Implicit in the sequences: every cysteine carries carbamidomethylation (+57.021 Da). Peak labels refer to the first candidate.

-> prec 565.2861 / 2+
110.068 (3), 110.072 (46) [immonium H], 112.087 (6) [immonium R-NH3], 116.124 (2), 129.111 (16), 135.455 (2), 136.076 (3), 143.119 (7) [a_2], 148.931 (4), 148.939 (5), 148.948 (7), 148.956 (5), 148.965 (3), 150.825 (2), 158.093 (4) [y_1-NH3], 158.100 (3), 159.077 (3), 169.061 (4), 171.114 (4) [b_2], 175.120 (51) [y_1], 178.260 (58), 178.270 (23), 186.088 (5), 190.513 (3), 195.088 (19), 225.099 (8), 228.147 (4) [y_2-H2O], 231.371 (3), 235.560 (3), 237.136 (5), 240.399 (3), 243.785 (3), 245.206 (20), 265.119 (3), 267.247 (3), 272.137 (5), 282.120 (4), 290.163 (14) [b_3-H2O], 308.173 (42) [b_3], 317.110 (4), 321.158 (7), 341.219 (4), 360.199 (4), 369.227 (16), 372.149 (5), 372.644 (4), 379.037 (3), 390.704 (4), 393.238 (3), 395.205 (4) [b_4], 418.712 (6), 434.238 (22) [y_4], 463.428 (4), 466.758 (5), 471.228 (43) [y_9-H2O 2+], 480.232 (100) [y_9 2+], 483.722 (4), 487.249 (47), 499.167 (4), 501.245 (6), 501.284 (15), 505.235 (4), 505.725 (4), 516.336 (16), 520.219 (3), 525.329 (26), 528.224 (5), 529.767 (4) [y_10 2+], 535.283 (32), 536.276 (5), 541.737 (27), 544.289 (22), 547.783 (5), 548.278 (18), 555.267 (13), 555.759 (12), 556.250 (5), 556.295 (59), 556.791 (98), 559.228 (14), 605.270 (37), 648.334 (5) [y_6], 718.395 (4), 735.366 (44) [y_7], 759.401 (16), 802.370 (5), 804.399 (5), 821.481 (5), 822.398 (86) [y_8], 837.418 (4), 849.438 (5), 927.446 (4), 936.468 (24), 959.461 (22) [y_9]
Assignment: AVHSSVDTSAR - almost certain, 99%
PTMs: none
Molecular formula: C45H76N16O18
Precursor error: +4.7 ppm
Matched intensity: 37%
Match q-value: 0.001
Source protein: Uncharacterized protein (RHE_PD00077, Q8KL06)
Location: 48-58
Organism: Rhizobium etli
Precursor neutral mass: 1128.558 Da
Stretches of unproven order: V6-D7, T8-A10

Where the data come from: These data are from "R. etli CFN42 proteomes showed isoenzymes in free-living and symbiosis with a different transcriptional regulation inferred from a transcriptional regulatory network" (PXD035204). Sample: Rhizobium etli CFN 42. Comparative proteomics of Rhizobium etli CFN42 grown free-living for 6 h in ammonium-succinate minimal medium versus bacteroids isolated from Phaseolus vulgaris nodules at 18 days post-inoculation. Protein profiles were used to identify condition-specific isoenzymes and to infer transcriptional regulatory networks for each state. Cells lysed in urea/CHAPS, reduced, alkylated with IAA, ethanol-precipitated, lysines chemically acetylated, trypsin-digested, SDC removed; nano-LC-MS/MS on Orbitrap, MaxQuant label-free identification. Sample conditions: strain: CFN42; material: bacteroids from root nodules; setting: symbiosis with Phaseolus vulgaris; time: 18 days post-inoculation. Digestion enzyme: trypsin. Spectra from LTQ, fragmentation method HCD.